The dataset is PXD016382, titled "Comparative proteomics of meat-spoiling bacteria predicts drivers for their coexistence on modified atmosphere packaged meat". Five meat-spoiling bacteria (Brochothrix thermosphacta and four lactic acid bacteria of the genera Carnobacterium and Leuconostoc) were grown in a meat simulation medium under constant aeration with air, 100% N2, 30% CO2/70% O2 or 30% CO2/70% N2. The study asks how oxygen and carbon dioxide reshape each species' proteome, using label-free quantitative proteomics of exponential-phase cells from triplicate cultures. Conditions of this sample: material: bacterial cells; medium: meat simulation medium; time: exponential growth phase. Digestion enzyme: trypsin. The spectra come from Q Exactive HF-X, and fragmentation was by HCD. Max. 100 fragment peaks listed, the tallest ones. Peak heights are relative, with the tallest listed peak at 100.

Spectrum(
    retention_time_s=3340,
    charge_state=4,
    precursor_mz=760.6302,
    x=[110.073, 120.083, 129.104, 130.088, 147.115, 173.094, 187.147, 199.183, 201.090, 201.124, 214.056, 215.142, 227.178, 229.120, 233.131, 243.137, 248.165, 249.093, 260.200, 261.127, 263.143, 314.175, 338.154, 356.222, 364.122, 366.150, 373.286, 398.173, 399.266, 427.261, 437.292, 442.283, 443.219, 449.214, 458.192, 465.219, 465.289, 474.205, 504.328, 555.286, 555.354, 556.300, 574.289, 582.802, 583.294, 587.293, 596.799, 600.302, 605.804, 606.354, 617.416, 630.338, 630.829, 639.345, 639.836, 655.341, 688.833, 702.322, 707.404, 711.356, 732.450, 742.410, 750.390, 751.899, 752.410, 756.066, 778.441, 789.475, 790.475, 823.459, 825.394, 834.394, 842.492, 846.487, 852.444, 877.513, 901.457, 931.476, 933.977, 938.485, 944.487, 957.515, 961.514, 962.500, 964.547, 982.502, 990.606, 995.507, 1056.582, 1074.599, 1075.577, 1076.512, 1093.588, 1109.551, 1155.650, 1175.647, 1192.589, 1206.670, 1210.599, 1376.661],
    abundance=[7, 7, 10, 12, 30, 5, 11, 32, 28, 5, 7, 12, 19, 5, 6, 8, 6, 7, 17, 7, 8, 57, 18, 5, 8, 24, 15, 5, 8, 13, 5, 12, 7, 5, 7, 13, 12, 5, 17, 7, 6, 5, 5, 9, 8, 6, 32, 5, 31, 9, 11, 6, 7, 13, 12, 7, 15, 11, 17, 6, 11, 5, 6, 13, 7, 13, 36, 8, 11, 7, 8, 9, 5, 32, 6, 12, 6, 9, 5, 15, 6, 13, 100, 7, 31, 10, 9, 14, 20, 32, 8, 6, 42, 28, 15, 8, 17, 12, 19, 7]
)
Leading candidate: TM[+15.9949]DIGGDKELPYLTLPHEM[+15.9949]NPFLGYR [probable]
Modifications: oxidation on M2 and oxidation on M19; Share of listed intensity explained: 6%; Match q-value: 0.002; Observed mass: 3038.492 Da; Residues whose order the peaks leave open: T1-M2, I4-L10, L13-L15, P16-R26
Marked peaks: {"110.07": "imm(H)", "120.08": "imm(F)", "249.09": "b2", "364.12": "b3", "655.34": "y16 3+", "688.83": "y11 2+", "852.44": "y14 2+", "933.98": "y15 2+", "982.50": "y16 2+", "1076.51": "b10", "1376.66": "y11"}
Likely co-fragmented peptide: AELIESVATSTGLTK [z=2] - y1 147.12, b2 201.09, y2 248.17, b3 314.18, b4 427.26, y6 606.35, y7 707.40, b7 742.41, y8 778.44, y9 877.51, y10 964.55, y11 1093.59, y12 1206.67